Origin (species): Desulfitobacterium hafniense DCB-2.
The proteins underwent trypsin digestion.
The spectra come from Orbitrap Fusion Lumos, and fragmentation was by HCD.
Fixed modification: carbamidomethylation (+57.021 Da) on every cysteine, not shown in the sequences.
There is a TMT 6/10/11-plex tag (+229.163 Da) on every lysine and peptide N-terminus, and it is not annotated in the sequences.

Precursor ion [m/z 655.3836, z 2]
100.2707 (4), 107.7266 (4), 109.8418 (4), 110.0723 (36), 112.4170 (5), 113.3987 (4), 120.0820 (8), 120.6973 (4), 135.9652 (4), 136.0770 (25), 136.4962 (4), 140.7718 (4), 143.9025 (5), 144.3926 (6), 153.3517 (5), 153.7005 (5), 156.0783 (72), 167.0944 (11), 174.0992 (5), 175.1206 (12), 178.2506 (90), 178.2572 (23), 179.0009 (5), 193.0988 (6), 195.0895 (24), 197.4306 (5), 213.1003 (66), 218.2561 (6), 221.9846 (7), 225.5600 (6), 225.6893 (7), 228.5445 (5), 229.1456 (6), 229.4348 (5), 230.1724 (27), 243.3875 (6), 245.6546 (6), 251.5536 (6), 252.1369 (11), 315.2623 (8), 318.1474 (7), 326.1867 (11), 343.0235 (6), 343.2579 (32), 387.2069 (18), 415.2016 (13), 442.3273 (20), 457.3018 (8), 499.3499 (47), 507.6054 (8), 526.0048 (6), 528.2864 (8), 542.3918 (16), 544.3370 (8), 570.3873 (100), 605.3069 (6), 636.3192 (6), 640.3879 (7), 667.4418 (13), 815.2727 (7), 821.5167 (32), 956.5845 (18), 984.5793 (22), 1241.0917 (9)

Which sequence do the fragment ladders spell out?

Precursor m/z 655.3836 at 2+ works out to 1308.753 Da neutral mass.

y series read C-terminus first; origin at water plus a proton (19.018):
y1 156.0783: +137.0605 = H
y2 213.1003: +57.0220 = G
y3 326.1867: +113.0864 = L/I
Taking the last y ion from MH+ leaves 983.57 = an unread stretch

The b ions, taken from the N-terminus, build up from a proton (1.007):
b1 343.2579: +342.2506 = L/I with the terminal +229.16
b2 442.3273: +99.0694 = V
b3 499.3499: +57.0226 = G
b4 570.3873: +71.0374 = A
b5 667.4418: +97.0545 = P
b7 821.5167: +154.0749 = perhaps G + P (order unknown)
b8 984.5793: +163.0626 = Y
Step from the final b ion to the whole peptide (MH+ - H2O): 307.17 = an unread stretch

Partial sequence: LVGAP[gap 154.0749]YLGH. Leu and Ile weigh the same, so both are written L.

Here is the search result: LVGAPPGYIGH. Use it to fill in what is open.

PG accounts for the 154.0749 gap (calc. 154.074).
Whole peptide: calculated 1308.739 Da, measured 1308.753.

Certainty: secure
Explained peaks:
mz,ion
110.0723,Imm-H
136.0770,Imm-Y
156.0783,y1
195.0895,y2-H2O
213.1003,y2
230.1724,intact tag
252.1369,int(PPG)
315.2623,a1
318.1474,int(PGY)
326.1867,y3
343.2579,b1
415.2016,int(PPGY)
442.3273,b2
499.3499,b3
528.2864,int(PPGYI)
542.3918,a4
570.3873,b4
667.4418,b5
821.5167,b7
956.5845,a8
984.5793,b8